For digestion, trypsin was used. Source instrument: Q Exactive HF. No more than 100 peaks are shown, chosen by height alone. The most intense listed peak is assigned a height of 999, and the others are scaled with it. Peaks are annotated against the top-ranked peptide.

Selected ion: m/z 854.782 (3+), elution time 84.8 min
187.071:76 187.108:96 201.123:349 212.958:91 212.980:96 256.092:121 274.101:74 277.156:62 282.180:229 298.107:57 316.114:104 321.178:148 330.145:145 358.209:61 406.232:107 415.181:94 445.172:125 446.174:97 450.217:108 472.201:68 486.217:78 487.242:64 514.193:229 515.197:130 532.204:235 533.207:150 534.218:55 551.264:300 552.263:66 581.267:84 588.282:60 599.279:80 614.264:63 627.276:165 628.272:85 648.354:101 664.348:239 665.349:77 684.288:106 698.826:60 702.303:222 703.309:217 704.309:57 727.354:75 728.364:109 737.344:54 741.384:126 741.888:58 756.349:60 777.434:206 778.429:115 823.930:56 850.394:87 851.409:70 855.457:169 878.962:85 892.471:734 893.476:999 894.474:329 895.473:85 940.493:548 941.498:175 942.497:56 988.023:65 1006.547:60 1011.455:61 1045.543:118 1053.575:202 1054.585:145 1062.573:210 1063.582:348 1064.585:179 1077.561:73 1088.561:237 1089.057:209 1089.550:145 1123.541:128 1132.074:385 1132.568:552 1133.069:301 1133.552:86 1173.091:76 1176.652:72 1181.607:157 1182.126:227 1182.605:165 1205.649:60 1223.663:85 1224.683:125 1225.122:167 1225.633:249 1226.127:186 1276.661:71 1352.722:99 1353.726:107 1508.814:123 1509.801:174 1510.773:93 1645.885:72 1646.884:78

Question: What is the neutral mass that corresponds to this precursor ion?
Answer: The calculation (m/z − 1.00728) × 3 returns 2561.324 Da.

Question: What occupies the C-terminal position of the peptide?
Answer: Residue: lysine (K).

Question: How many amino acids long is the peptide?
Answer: Number of residues: 24.

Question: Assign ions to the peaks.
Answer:
b(2) 201.123
b(3)-H2O 282.180
y(3) 321.178
y(4) 450.217
y(5) 551.264
y(5) isotope 552.263
y(6) 664.348
y(6) isotope 665.349
b(14)++ 698.826
y(7) 777.434
y(16)-NH3++ 878.962
y(8) 940.493
y(8) isotope 941.498
y(8) 2nd isotope 942.497
b(19)++ 1006.547
y(9) 1053.575
y(9) isotope 1054.585
y(20)++ 1088.561
y(20)++ isotope 1089.057
y(20)++ 2nd isotope 1089.550
y(21)-NH3++ 1123.541
y(21)++ 1132.074
y(21)++ isotope 1132.568
y(21)++ 2nd isotope 1133.069
y(22)-NH3++ 1173.091
y(22)++ 1181.607
y(23)++ 1225.122
y(23)++ isotope 1225.633
y(23)++ 2nd isotope 1226.127
y(12) 1352.722
y(12) isotope 1353.726
y(14) 1508.814
y(15) 1645.885
y(15) isotope 1646.884

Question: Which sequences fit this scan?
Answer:
1. LSVSSDTVQHGVEGLIYLLTESSK, 0.99

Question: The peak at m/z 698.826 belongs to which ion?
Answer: m/z 698.826 is b(14)++: the first 14 residues (LSVSSDTVQHGVEG), charge 2+.

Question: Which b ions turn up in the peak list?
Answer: b2, b14 and b19.

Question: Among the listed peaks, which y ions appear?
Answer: y3, y4, y5, y6, y7, y8, y9, y12, y14, y15, y20, y21, y22 and y23.